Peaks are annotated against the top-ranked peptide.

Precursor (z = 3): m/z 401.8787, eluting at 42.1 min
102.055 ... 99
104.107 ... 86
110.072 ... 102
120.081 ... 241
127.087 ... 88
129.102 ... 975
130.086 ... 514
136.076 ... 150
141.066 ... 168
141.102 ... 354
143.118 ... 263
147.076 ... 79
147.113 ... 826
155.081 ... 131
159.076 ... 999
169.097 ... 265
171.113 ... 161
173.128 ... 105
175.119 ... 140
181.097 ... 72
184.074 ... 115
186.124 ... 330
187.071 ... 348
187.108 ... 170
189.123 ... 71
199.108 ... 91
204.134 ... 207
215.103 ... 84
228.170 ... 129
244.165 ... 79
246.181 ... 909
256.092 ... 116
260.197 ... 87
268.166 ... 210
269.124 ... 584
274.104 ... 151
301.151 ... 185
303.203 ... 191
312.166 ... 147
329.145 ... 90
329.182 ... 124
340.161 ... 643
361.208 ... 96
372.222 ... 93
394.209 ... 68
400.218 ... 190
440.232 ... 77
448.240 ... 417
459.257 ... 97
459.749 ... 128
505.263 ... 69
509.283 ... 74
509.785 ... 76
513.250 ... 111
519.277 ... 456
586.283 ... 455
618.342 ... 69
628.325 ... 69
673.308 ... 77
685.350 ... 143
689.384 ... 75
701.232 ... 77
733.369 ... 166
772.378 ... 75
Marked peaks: y1 (147.113), y2 (246.181), y3 (361.208), y4 (448.240), y5 (519.277), y6 (618.342), y7 (733.369), y8 2+ (459.749), y9 2+ (509.283), b2 (187.071), b5 (586.283), b6 (685.350), y1-H2O (129.102), y1-NH3 (130.086), y2-H2O (228.170), a2 (159.076), int. ASD-H2O (256.092), int. ASD (274.104), int. VK(+57.02)D (400.218), y9 2+ isotope (509.785)
Top candidate: DAVK(+57.02)DVASDVK, probability 75% / DAVKD(+57.02)VASDVK, probability 15%
Observed mass: 1202.614 Da

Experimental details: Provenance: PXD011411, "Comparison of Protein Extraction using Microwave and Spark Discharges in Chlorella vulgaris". Sample origin: Chlorella vulgaris. The sample was digested using trypsin. The measurements used Q Exactive as the mass spectrometer and HCD for fragmentation.